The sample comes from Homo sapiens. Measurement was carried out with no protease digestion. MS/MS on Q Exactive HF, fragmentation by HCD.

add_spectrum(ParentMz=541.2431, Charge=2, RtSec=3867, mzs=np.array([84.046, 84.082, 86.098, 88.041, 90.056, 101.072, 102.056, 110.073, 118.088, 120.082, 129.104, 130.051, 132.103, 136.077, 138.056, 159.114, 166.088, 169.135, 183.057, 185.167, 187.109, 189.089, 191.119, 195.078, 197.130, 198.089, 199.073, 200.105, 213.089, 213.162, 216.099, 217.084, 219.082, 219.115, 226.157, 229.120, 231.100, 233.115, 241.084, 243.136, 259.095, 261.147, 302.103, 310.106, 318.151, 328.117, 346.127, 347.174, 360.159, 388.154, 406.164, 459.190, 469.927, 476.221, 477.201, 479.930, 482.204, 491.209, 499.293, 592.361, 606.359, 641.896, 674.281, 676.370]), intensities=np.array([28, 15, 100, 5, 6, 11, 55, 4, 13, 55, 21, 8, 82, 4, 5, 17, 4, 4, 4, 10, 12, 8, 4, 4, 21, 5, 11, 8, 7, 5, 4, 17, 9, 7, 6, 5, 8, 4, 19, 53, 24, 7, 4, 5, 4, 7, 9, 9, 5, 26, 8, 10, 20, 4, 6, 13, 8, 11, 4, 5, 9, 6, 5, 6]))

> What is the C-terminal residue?
Leucine or isoleucine, i.e. L/I.

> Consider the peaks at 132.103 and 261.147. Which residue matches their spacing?
A difference of 129.044 is observed; it matches glutamate (E), residue mass 129.043.

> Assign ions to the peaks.
y1 (132.103), y2 (261.147), b2 (259.095), b3 (406.164), b4 (477.201), y2-H2O (243.136), b2-H2O (241.084), b3-H2O (388.154), b4-H2O (459.190), b6-H2O (674.281), a1 (102.056), a2 (231.100), internal-SE-CO (189.089), internal-FA-CO (191.119), internal-QS-H2O (198.089), internal-SE-H2O (199.073), internal-AQ (200.105), internal-QS (216.099), internal-SE (217.084), internal-FA (219.115), internal-SEE-H2O (328.117), internal-SEE (346.127), internal-FAQ (347.174), internal-EFAQ (476.221), imm(E-H2O) (84.046), imm(L/I) (86.098), imm(Q) (101.072), imm(F) (120.082)

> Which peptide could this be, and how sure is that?
EEFAQSEEL
Probability correct: 99%

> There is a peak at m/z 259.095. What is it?
m/z 259.095 is b2: the first 2 residues (EE), charge 1+.

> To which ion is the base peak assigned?
The annotation at m/z 86.098 is imm(L/I), which stands for the immonium ion of leucine or isoleucine.

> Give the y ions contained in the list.
y1 and y2.

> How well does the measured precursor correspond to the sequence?
The theoretical m/z is 541.2378, which gives an error of +9.7 ppm.